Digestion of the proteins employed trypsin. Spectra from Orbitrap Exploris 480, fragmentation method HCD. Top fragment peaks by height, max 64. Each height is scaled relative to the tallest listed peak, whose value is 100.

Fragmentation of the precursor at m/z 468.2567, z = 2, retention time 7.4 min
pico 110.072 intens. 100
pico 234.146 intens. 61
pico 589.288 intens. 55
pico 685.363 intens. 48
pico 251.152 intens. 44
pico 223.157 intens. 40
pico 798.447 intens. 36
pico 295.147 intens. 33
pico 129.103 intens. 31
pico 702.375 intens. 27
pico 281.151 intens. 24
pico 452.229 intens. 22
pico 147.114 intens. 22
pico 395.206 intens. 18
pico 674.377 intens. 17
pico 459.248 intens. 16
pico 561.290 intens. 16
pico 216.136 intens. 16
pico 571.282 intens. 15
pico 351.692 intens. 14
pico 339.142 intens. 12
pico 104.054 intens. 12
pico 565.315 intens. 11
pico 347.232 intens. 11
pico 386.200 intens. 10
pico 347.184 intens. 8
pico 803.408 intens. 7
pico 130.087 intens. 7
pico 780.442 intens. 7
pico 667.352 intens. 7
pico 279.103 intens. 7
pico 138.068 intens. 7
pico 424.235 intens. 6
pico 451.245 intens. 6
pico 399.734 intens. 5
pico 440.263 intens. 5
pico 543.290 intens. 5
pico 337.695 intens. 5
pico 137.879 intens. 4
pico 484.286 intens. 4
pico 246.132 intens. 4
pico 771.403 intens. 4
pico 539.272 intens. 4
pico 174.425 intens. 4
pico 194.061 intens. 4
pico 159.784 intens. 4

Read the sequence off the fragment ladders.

A precursor at m/z 468.2567 with charge 2+ means a neutral mass of 934.499 Da.

y ions: C-terminus first, starting mass water plus a proton (19.018):
y1 147.114: +128.096 = K
y2 234.146: +87.032 = S
y3 347.232: +113.086 = L/I
y4 484.286: +137.054 = H
y6 685.363: +201.077 = tentatively N + S, order unknown
y7 798.447: +113.084 = L/I
Mass difference, last y ion to MH+: 137.06 = H

From the N-terminus, the b series, with one proton (1.007) as its origin:
b2 251.152: +250.145 = tentatively H + L/I, order unknown
b4 452.229: +201.077 = tentatively N + S, order unknown
b5 589.288: +137.059 = H
b6 702.375: +113.087 = L/I
Step from the last b ion to MH+ less water: 215.12 = tentatively K + S, order unknown

That gives HL{201.077}HLSK; these steps do not settle the rest. Read L as L or I.

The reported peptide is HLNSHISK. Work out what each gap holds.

NS accounts for the 201.077 gap (calc. 201.075).
Peptide mass: 934.498 Da (calculated).

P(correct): 0.99
What each peak is: 110.07: imm H | 129.10: y1-H2O | 130.09: y1-NH3 | 147.11: y1 | 216.14: y2-H2O | 223.16: a2 | 234.15: y2 | 251.15: b2 | 295.15: b5²⁺ | 339.14: int. NSH | 347.18: b3-H2O | 347.23: y3 | 351.69: b6²⁺ | 386.20: b7-H2O²⁺ | 395.21: b7²⁺ | 399.73: y7²⁺ | 424.24: a4 | 452.23: b4 | 459.25: precursor-H2O²⁺ | 484.29: y4 | 561.29: a5 | 571.28: b5-H2O | 589.29: b5 | 667.35: y6-H2O | 674.38: a6 | 685.36: y6 | 702.38: b6 | 771.40: b7-H2O | 780.44: y7-H2O | 798.45: y7